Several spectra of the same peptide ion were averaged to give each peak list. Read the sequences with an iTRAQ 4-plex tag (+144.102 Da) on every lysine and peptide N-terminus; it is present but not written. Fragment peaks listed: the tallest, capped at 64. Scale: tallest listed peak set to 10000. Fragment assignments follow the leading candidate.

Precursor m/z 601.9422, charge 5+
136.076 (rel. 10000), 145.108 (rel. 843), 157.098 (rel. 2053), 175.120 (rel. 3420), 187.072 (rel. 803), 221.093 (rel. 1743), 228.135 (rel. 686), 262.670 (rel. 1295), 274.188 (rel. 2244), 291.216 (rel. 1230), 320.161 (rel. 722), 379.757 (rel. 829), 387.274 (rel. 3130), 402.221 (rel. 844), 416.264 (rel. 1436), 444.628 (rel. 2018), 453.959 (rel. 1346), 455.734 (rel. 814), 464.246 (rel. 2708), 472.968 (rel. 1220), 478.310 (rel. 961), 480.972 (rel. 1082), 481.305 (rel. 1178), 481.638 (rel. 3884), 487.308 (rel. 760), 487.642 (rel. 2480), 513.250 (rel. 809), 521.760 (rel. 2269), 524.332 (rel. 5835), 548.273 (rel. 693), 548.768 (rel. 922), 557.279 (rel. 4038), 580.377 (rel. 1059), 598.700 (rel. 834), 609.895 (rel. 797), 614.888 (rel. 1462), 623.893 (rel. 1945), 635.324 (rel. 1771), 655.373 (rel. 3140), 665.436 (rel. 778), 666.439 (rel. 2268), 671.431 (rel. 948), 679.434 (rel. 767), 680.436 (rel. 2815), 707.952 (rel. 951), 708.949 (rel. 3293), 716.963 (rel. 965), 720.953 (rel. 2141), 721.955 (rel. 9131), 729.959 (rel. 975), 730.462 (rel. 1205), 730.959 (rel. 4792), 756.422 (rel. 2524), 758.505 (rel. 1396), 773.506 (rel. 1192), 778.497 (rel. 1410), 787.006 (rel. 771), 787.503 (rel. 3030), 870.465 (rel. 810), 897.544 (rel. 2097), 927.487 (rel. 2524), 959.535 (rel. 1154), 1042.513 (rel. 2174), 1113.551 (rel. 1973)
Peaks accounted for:
136.076	Imm-Y
145.108	cleaved tag
157.098	int. GV
175.120	y_1
187.072	int. AD
221.093	int. YG
228.135	int. GVA
262.670	y_4²⁺
274.188	y_2
320.161	int. YGV
379.757	b_4²⁺
387.274	y_3
416.264	b_7³⁺
453.959	b_8³⁺
455.734	y_8-NH3²⁺
464.246	y_8²⁺
487.642	b_9³⁺
513.250	y_9-NH3²⁺
521.760	y_9²⁺
524.332	y_4
548.273	y_10-H2O²⁺
548.768	y_10-NH3²⁺
557.279	y_10²⁺
580.377	b_6²⁺
598.700	b_12³⁺
614.888	b_7-H2O²⁺
623.893	b_7²⁺
635.324	y_12²⁺
655.373	y_5
671.431	b_8-H2O²⁺
680.436	b_8²⁺
721.955	b_9-H2O²⁺
730.959	b_9²⁺
756.422	y_6
758.505	b_4
773.506	int. LKDK
778.497	b_10-H2O²⁺
787.503	b_10²⁺
870.465	y_7
897.544	b_12²⁺
927.487	y_8
1042.513	y_9
1113.551	y_10
Likeliest peptide: ILKDKESLTLYGVADGNTMHLVR
Match confidence: 99%
Intensity explained: 77%
Residues whose order the peaks leave open: I1-D4, K5-E6

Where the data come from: The sample originates from Plasmodium falciparum. The method of fragmentation was HCD.